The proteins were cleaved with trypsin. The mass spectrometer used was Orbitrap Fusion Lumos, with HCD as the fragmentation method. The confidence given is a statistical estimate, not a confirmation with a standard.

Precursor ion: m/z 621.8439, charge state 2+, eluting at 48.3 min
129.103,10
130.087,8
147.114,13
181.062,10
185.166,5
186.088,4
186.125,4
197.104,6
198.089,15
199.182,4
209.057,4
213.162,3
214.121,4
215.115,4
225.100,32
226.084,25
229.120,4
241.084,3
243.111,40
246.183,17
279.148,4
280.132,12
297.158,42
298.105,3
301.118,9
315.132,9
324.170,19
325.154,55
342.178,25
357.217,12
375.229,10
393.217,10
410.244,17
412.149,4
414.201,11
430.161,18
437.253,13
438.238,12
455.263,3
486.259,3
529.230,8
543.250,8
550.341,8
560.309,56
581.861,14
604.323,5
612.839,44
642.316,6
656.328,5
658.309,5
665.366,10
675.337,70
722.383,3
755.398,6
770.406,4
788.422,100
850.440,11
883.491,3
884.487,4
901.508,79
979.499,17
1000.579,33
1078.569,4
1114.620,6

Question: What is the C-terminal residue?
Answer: K (lysine).

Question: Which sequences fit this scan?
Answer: QNVLLDGQEVK
Confidence: near certain

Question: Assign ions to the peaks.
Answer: y1-H2O (129.103); y1-NH3 (130.087); y1 (147.114); int VL-CO (185.166); int GQ (186.088); int NV-CO (186.125); int VL (213.162); int NV (214.121); a2 (215.115); b2-H2O (225.100); b2-NH3 (226.084); int LD (229.120); b2 (243.111); y2 (246.183); int DGQ (301.118); int GQE (315.132); b3-H2O (324.170); b3-NH3 (325.154); b3 (342.178); y3-H2O (357.217); y3 (375.229); int LDGQ (414.201); int DGQE (430.161); b4-H2O (437.253); b4-NH3 (438.238); b4 (455.263); y4-NH3 (486.259); b5-H2O (550.341); y5 (560.309); parent-H2O^2 (612.839); y6-NH3 (658.309); b6-H2O (665.366); y6 (675.337); b7-H2O (722.383); y7-H2O (770.406); y7 (788.422); y8-H2O (883.491); y8-NH3 (884.487); y8 (901.508); b9-H2O (979.499); y9 (1000.579); b10-H2O (1078.569); y10 (1114.620)

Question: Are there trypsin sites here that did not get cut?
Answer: Zero missed sites.